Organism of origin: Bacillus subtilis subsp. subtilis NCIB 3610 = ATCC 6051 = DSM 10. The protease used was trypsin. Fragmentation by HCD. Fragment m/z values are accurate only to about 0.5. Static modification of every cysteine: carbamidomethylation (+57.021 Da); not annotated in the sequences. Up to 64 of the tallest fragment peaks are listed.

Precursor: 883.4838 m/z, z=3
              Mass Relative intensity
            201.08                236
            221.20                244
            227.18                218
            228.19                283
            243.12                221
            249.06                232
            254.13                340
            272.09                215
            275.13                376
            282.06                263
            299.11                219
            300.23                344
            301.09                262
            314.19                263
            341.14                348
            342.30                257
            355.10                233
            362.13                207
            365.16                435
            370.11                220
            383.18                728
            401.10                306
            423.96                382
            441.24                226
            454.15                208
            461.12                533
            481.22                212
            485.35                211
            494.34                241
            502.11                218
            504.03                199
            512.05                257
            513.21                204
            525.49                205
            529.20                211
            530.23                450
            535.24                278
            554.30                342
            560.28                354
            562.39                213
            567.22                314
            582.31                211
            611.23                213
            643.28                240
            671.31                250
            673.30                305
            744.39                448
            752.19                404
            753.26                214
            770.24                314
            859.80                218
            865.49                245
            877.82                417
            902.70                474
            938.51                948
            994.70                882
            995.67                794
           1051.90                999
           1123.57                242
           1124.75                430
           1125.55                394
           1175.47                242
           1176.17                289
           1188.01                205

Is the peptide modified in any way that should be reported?
No.

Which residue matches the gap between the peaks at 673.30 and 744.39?
The peaks are 71.09 apart, matching alanine (A) with residue mass 71.04.

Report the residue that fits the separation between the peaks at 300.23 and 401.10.
The residue matching the gap of 100.87 is threonine (T), residue mass 101.05.

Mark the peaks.
272.09: a3, 275.13: y2, 282.06: b3-H2O, 300.23: b3, 383.18: b4-H2O, 401.10: b4, 441.24: y8^2+, 461.12: y4, 530.23: b5-H2O, 535.24: b10^2+, 560.28: y5, 562.39: y10^2+, 643.28: b6-H2O, 673.30: y6, 744.39: y7, 902.70: y16^2+, 994.70: y18^2+, 1123.57: y10, 1124.75: y20^2+, 1175.47: y21^2+, 1188.01: b22^2+

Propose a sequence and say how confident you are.
EGLTFILASHLDEVLEHALVGEKK
Confidence: firm

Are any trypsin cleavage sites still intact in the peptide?
1 (after K23).